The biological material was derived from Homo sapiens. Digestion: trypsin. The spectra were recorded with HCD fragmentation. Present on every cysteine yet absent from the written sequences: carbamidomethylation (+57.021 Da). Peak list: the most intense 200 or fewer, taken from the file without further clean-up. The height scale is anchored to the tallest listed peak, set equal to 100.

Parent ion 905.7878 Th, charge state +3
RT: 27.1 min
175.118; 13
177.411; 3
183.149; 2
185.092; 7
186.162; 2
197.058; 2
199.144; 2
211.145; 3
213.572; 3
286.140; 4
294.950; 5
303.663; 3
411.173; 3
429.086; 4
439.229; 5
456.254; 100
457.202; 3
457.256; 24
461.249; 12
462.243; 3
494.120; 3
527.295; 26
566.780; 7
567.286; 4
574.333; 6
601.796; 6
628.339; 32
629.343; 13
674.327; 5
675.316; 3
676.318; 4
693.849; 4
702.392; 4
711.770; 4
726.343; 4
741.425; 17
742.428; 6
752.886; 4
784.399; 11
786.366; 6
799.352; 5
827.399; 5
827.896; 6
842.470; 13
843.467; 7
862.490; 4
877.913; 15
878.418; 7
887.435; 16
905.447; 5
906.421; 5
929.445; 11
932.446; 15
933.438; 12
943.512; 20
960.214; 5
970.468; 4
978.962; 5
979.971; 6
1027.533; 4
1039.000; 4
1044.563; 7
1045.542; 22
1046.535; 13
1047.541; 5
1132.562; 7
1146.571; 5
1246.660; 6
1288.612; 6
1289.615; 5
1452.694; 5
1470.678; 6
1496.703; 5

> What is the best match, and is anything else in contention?
* [+42.0106]-PAHLLQDDISSSYTTTTTITAPPSR [very strong]

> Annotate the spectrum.
y1: 175.12
y4: 456.25
y5: 527.30
y6: 628.34
y7: 741.43
y8: 842.47
y9: 943.51
y10: 1044.56
y12: 1246.66
b4: 461.25
b5: 574.33
b6: 702.39
b8: 932.45
b10: 1132.56
b10^2: 566.78
y4-NH3: 439.23
b12-H2O: 1288.61
b13-H2O^2: 726.34
b16-H2O^2: 877.91
b18-H2O^2: 978.96
int. PS: 185.09
y4 isotope: 457.26
b10^2 isotope: 567.29
y6 isotope: 629.34
y7 isotope: 742.43
y8 isotope: 843.47
b16-H2O^2 isotope: 878.42
b12-H2O isotope: 1289.62